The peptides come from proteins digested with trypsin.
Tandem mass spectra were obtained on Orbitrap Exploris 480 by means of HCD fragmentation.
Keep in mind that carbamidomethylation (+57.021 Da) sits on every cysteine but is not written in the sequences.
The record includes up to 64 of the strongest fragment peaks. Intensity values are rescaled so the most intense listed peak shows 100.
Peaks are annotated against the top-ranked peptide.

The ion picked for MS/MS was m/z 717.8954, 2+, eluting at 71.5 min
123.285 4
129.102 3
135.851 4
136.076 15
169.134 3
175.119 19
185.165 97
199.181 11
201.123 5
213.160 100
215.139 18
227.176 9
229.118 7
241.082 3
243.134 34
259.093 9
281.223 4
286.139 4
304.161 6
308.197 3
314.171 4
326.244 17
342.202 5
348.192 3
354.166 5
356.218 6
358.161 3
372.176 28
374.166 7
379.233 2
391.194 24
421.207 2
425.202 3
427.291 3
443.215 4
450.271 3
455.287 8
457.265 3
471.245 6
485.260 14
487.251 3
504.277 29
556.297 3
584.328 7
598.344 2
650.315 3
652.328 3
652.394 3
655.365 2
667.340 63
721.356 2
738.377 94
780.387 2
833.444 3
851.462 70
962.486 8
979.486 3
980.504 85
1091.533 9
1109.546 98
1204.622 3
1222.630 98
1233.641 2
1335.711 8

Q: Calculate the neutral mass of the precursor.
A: Result 1433.776 Da; calc: (m/z − 1.00728) × 2.

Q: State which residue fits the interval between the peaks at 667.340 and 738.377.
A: The peaks are 71.037 apart, matching alanine (A) with residue mass 71.037.

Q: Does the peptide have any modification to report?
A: No modifications to list.

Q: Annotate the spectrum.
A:
mz,ion
136.076,imm. Y
175.119,y1
185.165,a2
199.181,LL-CO internal
201.123,LS internal
213.160,b2
215.139,LE-CO internal
227.176,LL internal
241.082,EE-H2O internal
243.134,LE internal
259.093,EE internal
304.161,y2
314.171,ELA internal
326.244,b3
348.192,LAY internal
354.166,LEE-H2O internal
356.218,LLE internal
372.176,LEE internal
374.166,y3-NH3
391.194,y3
427.291,a4
443.215,EELA internal
455.287,b4
485.260,LLEE internal
487.251,y4-NH3
504.277,y4
584.328,b5
650.315,y5-NH3
667.340,y5
721.356,y6-NH3
738.377,y6
833.444,y7-H2O
851.462,y7
962.486,y8-H2O
980.504,y8
1091.533,y9-H2O
1109.546,y9
1204.622,y10-H2O
1222.630,y10
1335.711,y11

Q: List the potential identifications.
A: VLLEELAYLSER (prob. 0.99)
Likely also present: VEGYPPIAAYLQAQEQFTK (3+, m/z 718.37): b2 229.118, b3 286.139, y5 652.328, y6 780.387, y8 979.486